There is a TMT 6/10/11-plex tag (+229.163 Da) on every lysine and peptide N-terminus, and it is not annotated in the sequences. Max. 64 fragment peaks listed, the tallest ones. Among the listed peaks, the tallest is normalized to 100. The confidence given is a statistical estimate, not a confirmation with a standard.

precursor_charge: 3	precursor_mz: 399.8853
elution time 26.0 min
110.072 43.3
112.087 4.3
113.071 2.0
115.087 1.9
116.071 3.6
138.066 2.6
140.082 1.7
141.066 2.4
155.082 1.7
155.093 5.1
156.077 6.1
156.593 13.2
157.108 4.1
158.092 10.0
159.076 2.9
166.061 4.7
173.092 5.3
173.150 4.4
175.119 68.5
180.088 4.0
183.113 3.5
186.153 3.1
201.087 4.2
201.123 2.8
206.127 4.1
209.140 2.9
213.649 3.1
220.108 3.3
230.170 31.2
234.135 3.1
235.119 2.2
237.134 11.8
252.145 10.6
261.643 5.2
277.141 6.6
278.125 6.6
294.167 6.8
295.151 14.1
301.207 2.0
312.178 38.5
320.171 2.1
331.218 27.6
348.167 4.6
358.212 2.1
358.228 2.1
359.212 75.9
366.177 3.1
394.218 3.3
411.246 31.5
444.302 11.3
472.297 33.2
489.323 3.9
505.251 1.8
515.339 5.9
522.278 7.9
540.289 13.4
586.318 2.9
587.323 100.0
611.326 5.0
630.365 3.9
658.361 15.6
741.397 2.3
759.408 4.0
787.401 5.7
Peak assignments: 110.072: immonium H; 112.087: immonium R-17; 156.593: y2^2; 157.108: y1-18; 158.092: y1-17; 173.092: internal AE-28; 175.119: y1; 201.087: internal AE; 206.127: y3^2; 209.140: internal VH-28; 230.170: tag ion; 237.134: internal VH; 261.643: y4-18^2; 294.167: y2-18; 295.151: y2-17; 312.178: y2; 331.218: a1; 348.167: internal EVH-18; 359.212: b1; 366.177: internal EVH; 394.218: y3-17; 411.246: y3; 444.302: a2; 472.297: b2; 522.278: y4-18; 540.289: y4; 587.323: b3; 611.326: y5; 630.365: a4; 658.361: b4; 759.408: a5; 787.401: b5
Proposed peptide: ELDAEVHR
Confidence: very high
Runners-up: none
PTMs: only the fixed ones
Formula: C48[13C]4H85N14[15N]O17
Error: -1.0 ppm
Share of listed intensity explained: 84%
Bond coverage: 7 of 7
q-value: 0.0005
Observed mass: 1196.634 Da
Residues the ladder does not order: none

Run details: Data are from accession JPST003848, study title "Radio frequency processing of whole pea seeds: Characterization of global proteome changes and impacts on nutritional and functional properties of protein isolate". The sample was taken from Lathyrus oleraceus subsp. oleraceus. Conditions of this sample: material: seed protein isolate. Proteins were digested with trypsin. For these measurements the instrument was Q Exactive and fragmentation was done by HCD.